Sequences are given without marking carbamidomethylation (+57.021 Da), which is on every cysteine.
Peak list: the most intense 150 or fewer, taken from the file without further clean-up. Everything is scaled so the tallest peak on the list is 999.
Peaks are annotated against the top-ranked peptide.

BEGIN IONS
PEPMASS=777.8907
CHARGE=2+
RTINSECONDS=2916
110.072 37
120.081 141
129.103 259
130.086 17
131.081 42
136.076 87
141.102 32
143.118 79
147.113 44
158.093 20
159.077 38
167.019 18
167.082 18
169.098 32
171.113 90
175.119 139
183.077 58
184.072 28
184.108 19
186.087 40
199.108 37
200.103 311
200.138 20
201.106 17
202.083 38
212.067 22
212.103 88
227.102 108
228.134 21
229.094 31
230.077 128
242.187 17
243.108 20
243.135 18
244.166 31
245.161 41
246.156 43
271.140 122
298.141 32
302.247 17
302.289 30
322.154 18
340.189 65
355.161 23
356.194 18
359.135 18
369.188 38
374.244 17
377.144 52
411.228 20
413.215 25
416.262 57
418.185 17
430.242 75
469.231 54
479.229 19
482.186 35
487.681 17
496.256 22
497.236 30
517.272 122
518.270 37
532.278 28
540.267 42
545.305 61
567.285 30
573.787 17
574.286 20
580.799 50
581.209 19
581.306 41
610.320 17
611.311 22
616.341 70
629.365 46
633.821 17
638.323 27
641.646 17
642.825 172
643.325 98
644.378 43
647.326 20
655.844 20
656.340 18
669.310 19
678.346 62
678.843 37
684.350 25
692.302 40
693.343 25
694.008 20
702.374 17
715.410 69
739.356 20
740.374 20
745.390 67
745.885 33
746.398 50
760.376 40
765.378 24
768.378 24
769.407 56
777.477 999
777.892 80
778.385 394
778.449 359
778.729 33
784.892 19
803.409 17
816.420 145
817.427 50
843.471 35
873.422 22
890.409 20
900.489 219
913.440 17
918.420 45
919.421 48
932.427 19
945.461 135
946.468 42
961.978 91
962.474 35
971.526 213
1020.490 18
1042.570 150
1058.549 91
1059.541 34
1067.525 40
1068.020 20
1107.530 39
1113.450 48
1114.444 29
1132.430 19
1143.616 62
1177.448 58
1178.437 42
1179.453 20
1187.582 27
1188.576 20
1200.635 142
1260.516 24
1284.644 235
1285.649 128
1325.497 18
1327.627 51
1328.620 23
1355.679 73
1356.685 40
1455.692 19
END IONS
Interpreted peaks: 175.119 (y1 +R), 430.242 (y4 +PTG), 517.272 (y5 +S), 616.341 (y6 +V), 745.390 (y7 +E), 816.420 (y8 +A), 945.461 (y9 +E), 1058.549 (y10 +L), 1187.582 (y11 +E), 1284.644 (y12 +P), 642.825 (y12²⁺), 1355.679 (y13 +A), 678.346 (y13²⁺), 200.103 (b2 +AQ), 271.140 (b3 +A), 497.236 (b5 +PE), 610.320 (b6 +L), 739.356 (b7 +E), 158.093 (y1-NH3), 413.215 (y4-NH3), 633.821 (y12-H2O²⁺), 183.077 (b2-NH3), 479.229 (b5-H2O), 1107.530 (b11-H2O), 777.892 (precursor²⁺), 298.141 (APE internal), 340.189 (PEL internal), 469.231 (PELE internal), 540.267 (PELEA internal), 669.310 (PELEAE internal), 201.106 (b2+i), 643.325 (y12²⁺+i), 678.843 (y13²⁺+i), 746.398 (y7+i), 817.427 (y8+i), 946.468 (y9+i), 1188.576 (y11+i), 1285.649 (y12+i), 1356.685 (y13+i)
Putative peptide: AQAPELEAEVSPTGR - 99%
Calculated monoisotopic mass: 1553.7686 Da; Precursor error: -1.1 ppm; Share of listed intensity explained: 31%; Backbone bonds with an ion: 11 of 14; Protein match: ABC transporter domain-containing protein (Esi_0366_0019, D7FZE8); Position in protein: 1821-1835; Specificity: one end was not made by the enzyme; Order not shown by the fragments: A1-Q2, P12-G14

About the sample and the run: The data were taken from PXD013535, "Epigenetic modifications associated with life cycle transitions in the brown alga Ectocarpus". Derived from Ectocarpus siliculosus. Recorded for this sample: strain: Ec32; material: histones from isolated nuclei; extract: acid-extracted histones, SDS-PAGE gel band, protease digest. Enzymatic digestion was performed using trypsin. Instrument: Q Exactive HF-X (fragmentation by HCD).